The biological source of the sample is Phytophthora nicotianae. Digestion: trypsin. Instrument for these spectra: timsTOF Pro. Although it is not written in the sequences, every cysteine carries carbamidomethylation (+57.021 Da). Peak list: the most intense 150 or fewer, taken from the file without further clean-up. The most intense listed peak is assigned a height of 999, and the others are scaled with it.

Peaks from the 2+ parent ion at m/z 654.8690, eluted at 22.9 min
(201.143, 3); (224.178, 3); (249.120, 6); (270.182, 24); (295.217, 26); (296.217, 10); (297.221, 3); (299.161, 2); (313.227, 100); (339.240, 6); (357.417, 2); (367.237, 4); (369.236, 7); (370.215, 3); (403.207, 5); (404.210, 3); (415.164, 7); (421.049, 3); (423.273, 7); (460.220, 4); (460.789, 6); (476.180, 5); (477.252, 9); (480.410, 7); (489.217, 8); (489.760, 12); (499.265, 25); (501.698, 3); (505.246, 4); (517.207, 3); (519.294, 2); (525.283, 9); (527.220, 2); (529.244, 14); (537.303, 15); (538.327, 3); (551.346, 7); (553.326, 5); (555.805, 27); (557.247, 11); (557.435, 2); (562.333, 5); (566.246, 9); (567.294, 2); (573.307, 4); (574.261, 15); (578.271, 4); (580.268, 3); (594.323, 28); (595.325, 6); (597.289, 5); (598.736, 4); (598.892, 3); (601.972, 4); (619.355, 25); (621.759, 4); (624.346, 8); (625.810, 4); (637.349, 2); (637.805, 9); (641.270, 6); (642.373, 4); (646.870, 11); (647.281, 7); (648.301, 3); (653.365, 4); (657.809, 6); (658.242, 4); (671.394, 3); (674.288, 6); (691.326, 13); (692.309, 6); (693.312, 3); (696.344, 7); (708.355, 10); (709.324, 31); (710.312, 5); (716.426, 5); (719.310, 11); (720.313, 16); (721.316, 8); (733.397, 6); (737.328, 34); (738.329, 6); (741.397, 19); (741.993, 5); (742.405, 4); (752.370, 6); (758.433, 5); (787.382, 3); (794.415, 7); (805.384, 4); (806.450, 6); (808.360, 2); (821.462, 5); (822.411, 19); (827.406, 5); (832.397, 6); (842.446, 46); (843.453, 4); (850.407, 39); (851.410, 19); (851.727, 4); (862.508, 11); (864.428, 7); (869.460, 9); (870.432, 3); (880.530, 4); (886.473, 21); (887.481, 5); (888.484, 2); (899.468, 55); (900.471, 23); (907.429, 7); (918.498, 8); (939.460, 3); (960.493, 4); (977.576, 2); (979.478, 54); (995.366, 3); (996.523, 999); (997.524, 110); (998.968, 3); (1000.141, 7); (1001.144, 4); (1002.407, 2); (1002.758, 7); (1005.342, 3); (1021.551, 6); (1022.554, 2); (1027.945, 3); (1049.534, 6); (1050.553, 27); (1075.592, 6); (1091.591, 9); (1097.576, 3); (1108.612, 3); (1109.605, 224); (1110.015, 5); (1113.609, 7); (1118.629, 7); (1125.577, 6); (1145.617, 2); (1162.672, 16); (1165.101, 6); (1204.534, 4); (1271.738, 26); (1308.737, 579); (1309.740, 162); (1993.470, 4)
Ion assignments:
b3-18	295.22
b3-18 M+1	296.22
b3-18 M+2	297.22
b3	313.23
int(KLP)	339.24
int(PGTFG)	460.22
y9-18(2+)	489.76
y4-18	519.29
b10(2+)	525.28
y4	537.30
b11-17(2+)	573.31
int(PGTFGN)	574.26
y5	594.32
y5 M+1	595.33
y11(2+)	619.36
y6	741.40
y6 M+1	742.41
y7	842.45
y7 M+1	843.45
b9-17	869.46
b9	886.47
b9 M+1	887.48
b9 M+2	888.48
y8	899.47
y8 M+1	900.47
y9	996.52
y9 M+1	997.52
y10-18	1091.59
y10	1109.61
b11-17	1145.62
prec	1308.74
prec M+1	1309.74
Ranking:
#1 AKLPGTFGNYIK	firm
Modifications: none
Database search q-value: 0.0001
Measured neutral mass: 1307.723 Da